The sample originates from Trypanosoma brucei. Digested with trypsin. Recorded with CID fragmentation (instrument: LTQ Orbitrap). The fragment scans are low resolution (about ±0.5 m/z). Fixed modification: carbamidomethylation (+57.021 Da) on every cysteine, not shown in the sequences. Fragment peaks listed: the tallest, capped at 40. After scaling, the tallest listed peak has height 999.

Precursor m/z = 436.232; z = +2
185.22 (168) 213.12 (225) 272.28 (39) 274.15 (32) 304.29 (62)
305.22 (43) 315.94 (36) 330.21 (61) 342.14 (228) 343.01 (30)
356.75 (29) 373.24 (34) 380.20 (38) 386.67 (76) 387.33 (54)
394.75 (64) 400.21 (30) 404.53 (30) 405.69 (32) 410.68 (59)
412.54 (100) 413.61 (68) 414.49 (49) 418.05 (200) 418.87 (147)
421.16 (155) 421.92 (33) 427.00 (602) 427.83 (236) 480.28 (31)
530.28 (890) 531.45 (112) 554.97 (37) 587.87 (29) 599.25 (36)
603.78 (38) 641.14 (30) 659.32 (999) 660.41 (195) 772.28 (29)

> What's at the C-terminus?
R, arginine.

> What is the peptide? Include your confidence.
VLEPEER (prob. 0.95)

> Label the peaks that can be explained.
| m/z | ion |
|---|---|
| 304.29 | y2 |
| 530.28 | y4 |
| 659.32 | y5 |
| 330.21 | y5++ |
| 772.28 | y6 |
| 213.12 | b2 |
| 342.14 | b3 |
| 421.16 | b4-H2O |
| 185.22 | a2 |
| 427.00 | precursor-H2O++ |
| 531.45 | y4 isotope |
| 660.41 | y5 isotope |

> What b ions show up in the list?
b2 and b3.

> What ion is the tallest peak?
It is y5 at m/z 659.32: the last 5 residues (EPEER), charge 1+.